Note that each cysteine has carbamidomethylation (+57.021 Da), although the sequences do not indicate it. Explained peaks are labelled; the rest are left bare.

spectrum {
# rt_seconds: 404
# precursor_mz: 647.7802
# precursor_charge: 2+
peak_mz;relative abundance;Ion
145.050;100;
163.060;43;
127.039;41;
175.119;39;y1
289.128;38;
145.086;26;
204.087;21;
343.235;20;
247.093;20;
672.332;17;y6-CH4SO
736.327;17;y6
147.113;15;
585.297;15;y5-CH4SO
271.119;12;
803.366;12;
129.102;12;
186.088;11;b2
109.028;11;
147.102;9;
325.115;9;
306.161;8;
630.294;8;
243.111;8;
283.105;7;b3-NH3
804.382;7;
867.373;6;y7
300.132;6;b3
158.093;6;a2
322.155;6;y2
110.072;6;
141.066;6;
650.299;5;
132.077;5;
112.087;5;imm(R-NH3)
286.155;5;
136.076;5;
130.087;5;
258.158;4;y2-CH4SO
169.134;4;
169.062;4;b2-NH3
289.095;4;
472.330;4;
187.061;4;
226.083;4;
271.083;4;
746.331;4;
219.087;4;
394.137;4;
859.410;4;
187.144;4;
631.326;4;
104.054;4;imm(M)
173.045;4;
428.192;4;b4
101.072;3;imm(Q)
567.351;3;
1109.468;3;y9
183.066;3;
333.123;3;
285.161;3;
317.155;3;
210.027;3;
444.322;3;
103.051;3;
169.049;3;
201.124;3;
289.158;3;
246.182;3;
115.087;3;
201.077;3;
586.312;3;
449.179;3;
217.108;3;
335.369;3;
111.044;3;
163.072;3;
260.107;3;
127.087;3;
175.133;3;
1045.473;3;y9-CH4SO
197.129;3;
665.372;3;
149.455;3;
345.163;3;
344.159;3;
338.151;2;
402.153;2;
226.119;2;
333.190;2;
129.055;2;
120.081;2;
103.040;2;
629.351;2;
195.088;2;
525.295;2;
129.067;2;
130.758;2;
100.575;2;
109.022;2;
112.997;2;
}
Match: ANNQMSPTEM[Oxidation]R
Confidence: 55%
Lower-ranked matches: ANNQM[Oxidation]SPTEMR [30%]
The doubt is over which residue is modified.
Precursor neutral mass: 1293.546 Da

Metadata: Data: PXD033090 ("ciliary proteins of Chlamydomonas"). The specimen is from Chlamydomonas reinhardtii. Proteolysis: trypsin. Note that the data were acquired on Q Exactive HF with HCD fragmentation.